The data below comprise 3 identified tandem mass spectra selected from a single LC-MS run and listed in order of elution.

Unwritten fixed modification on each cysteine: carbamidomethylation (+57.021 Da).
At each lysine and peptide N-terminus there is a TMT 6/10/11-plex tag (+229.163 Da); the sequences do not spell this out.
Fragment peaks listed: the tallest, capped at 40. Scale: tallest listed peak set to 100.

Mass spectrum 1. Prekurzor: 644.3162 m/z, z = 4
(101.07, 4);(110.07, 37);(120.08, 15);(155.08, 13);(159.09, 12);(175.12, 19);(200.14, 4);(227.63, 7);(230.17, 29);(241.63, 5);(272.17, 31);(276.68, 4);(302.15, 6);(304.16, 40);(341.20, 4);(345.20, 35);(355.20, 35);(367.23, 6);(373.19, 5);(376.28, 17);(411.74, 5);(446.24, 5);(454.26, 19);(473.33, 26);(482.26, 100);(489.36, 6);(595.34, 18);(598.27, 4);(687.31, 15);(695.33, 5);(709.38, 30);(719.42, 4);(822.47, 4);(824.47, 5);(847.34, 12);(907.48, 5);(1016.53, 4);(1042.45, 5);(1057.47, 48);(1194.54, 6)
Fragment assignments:
- 175.12: y1 +R
- 304.16: y2 +E
- 687.31: y6
- 847.34: y7 +C
- 1057.47: y9 +PL
- 1194.54: y10 +H
- 345.20: b1 +D
- 482.26: b2 +H
- 241.63: b2(2+)
- 595.34: b3 +I
- 709.38: b4 +N
- 355.20: b4(2+)
- 822.47: b5 +L
- 411.74: b5(2+)
- 454.26: a2
- 155.08: internal PG
- 302.15: internal PGF
- 373.19: internal PGFA
- 101.07: Q immonium
- 110.07: H immonium
- 120.08: F immonium
- 230.17: cleaved tag
Leading candidate: DHINLPGFAGQHPLCGPNDER isolated at M+1, probability 99%
Modifications: only the fixed ones; Elemental formula: C108[13C]4H170N33[15N]O34S

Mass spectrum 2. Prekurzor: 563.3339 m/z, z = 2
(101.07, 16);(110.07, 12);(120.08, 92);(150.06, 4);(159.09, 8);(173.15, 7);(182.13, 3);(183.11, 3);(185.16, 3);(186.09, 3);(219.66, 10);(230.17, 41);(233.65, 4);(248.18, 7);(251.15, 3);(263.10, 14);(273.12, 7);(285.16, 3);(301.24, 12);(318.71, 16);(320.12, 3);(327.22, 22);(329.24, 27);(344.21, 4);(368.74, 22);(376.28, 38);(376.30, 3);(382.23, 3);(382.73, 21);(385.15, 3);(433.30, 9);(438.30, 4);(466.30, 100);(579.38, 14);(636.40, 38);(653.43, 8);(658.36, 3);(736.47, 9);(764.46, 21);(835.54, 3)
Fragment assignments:
- 150.06: y1 +M
- 329.24: b1 +V
- 466.30: b2 +H
- 579.38: b3 +I
- 636.40: b4 +G
- 318.71: b4(2+)
- 764.46: b5 +Q
- 382.73: b5(2+)
- 301.24: a1
- 438.30: a2
- 736.47: a5
- 186.09: internal GQ
- 251.15: internal HI
- 285.16: internal GQV
- 101.07: Q immonium
- 110.07: H immonium
- 230.17: cleaved tag
Leading candidate: VHIGQVIM, probability 98%
Modifications: only the fixed ones; Elemental formula: C48[13C]4H89N12[15N]O12S; Peptide ends: one end was not made by the enzyme

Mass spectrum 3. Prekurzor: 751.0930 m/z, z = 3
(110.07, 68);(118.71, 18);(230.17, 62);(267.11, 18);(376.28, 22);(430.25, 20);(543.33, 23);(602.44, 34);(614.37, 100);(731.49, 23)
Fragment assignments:
- 376.28: y1 +K
- 602.44: y3 +LL
- 731.49: y4 +E
- 430.25: b2 +EA
- 543.33: b3 +I
- 614.37: b4 +A
- 267.11: internal HE
- 110.07: H immonium
- 230.17: cleaved tag
Leading candidate: EAIAPDQSDLLHELLK isolated at M+1, probability 90%
Modifications: only the fixed ones; Elemental formula: C95[13C]8H170N22[15N]2O31

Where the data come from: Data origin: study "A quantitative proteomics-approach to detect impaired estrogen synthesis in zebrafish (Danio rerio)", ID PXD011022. Species sampled: Danio rerio. Sample details: material: liver; time: 21 days exposure. Protein digestion was performed with trypsin. Acquisition instrument: Q Exactive.